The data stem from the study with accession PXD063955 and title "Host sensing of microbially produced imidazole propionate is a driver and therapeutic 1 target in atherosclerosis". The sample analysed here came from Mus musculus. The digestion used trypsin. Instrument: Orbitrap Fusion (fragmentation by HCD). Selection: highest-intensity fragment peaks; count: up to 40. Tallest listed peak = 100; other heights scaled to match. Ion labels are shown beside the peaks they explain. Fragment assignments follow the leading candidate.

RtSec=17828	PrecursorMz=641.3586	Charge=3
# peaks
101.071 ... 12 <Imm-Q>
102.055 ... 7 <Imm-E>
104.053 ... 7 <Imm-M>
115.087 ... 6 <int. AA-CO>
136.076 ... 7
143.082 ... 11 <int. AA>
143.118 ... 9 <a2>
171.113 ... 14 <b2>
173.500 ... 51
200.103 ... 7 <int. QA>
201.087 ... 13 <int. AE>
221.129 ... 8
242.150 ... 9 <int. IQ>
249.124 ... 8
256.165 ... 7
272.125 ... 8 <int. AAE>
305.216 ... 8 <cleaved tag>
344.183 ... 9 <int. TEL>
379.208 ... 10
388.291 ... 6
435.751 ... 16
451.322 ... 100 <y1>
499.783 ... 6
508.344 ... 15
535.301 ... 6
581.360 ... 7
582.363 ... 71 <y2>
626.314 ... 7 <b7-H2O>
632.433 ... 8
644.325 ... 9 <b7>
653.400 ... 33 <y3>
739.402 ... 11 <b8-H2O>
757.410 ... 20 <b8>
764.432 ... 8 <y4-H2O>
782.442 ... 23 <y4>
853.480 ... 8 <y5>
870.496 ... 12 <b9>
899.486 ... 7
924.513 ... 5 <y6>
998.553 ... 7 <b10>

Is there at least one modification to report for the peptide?
Yes, a TMTpro tag on K16.

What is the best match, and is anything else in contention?
VAGSVTELIQAAEAMK(+304.21) (prob. 99%)

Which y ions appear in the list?
y1, y2, y3, y4, y5 and y6.

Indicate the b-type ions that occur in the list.
b2, b7, b8, b9 and b10.

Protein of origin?
Talin-1 (Tln1, P26039), residues 2276 to 2291.